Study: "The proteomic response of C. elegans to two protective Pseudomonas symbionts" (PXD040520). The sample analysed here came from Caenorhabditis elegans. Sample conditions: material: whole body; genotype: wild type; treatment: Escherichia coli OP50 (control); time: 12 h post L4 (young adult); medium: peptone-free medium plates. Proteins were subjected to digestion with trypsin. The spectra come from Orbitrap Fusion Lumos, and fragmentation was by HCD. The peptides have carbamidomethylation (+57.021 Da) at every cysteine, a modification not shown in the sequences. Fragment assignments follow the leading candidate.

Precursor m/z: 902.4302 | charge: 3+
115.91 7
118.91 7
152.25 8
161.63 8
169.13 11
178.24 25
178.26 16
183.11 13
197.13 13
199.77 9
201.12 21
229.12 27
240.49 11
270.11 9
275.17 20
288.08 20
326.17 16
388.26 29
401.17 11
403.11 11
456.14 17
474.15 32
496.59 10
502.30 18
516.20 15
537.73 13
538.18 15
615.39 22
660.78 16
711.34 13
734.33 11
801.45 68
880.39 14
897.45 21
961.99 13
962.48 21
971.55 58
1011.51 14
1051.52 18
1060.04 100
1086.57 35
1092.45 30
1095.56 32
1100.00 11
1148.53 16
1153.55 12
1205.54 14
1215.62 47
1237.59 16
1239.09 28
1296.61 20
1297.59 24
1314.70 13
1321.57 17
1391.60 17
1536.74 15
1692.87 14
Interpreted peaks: 275.17: y3, 388.26: y4, 502.30: y5, 615.39: y6, 801.45: y8, 971.55: y10, 1086.57: y11, 1215.62: y12, 1314.70: y13, 1536.74: y15, 1692.87: y17, 897.45: y18++, 1011.51: y20++, 1060.04: y21++, 1095.56: y22++, 1239.09: y25++, 1296.61: y26++, 229.12: b2, 401.17: b4, 516.20: b5, 1391.60: b14, 1051.52: y21-NH3++, 201.12: a2, 169.13: int(PV-CO), 197.13: int(PV), 288.08: int(DGD), 326.17: int(PVE)
Assignment: IDGDDAPVETGVEAVEDGLGELNLGAK with a sodium ion in place of a proton (+21.982 Da) (unlocalised)
Probability: 90%
Protein match: Eukaryotic translation initiation factor 2 subunit 2 (eif-2beta, Q21230)
Residues: 21-47
Protein's organism: Caenorhabditis elegans